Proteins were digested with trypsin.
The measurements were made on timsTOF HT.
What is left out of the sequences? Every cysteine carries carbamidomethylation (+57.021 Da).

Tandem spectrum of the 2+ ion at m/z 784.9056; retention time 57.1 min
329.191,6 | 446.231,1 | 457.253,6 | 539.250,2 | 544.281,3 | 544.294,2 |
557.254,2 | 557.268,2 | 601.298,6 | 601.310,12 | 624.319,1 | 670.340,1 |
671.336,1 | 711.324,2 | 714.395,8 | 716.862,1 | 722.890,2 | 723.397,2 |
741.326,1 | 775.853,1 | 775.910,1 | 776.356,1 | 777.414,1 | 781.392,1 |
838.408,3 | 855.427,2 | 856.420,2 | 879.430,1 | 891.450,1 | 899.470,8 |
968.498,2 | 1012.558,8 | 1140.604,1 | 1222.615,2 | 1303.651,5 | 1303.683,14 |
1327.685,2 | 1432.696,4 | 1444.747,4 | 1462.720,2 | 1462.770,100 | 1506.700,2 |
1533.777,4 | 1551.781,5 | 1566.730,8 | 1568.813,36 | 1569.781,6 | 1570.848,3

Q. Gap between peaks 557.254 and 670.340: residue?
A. They sit 113.086 apart, and that matches leucine or isoleucine (L/I) (residue mass 113.084).

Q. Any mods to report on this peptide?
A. Nope.

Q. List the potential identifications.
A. ELADQLNALGSQPGR (confidence 99%)

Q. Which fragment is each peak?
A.
mz,ion
329.19,y3
457.25,y4
539.25,b5-H2O
544.28,y5
557.25,b5
601.31,y6
670.34,b6
714.40,y7
775.91,prec-H2O(2+)
838.41,b8-NH3
855.43,b8
899.47,y9
968.50,b9
1012.56,y10
1140.60,y11
1222.62,b12-H2O
1568.81,prec

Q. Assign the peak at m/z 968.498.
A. That peak, m/z 968.498, is b9: the first 9 residues (ELADQLNAL), charge 1+.